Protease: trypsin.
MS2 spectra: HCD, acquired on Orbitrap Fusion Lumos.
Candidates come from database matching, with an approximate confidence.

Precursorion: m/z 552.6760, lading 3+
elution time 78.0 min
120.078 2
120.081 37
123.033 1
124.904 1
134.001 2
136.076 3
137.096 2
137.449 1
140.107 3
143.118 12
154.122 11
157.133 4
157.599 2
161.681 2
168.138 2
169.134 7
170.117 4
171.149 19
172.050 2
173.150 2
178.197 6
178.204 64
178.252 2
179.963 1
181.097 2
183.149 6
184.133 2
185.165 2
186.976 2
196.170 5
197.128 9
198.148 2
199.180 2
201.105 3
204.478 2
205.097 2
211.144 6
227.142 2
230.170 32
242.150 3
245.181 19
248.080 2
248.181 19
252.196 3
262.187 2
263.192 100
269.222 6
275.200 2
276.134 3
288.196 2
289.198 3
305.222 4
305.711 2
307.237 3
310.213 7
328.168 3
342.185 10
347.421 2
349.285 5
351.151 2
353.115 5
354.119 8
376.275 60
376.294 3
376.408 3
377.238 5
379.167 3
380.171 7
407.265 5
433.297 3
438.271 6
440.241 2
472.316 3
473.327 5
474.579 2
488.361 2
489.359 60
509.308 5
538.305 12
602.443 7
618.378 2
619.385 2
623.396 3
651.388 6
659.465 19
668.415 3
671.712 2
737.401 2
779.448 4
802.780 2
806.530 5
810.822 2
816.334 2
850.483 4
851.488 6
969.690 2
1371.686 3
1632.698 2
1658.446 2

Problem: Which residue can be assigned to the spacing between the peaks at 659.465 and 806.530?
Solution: That is a gap of 147.065, so it matches phenylalanine (F) (residue mass 147.068).

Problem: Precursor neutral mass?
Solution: It comes to 1655.006 Da, via (m/z − 1.00728) × 3.

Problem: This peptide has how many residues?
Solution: It contains 13 residues.

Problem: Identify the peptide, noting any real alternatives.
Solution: MPIPVIQAFGILK(tmt) (near certain)

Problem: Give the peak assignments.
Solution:
mz,ion
376.275,y1
489.359,y2
245.181,y2^2
602.443,y3
659.465,y4
806.530,y5
342.185,b3
538.305,b5
651.388,b6
779.448,b7
850.483,b8
201.105,a2
623.396,a6
276.134,internal AFG
310.213,internal IPV
407.265,internal PIPV
438.271,internal PVIQ
509.308,internal PVIQA
120.081,Imm-F
230.170,cleaved tag

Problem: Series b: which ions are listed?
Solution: b3, b5, b6, b7 and b8.

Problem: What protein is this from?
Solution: Fumarate hydratase, mitochondrial (Fh, P97807), residues 85 to 97.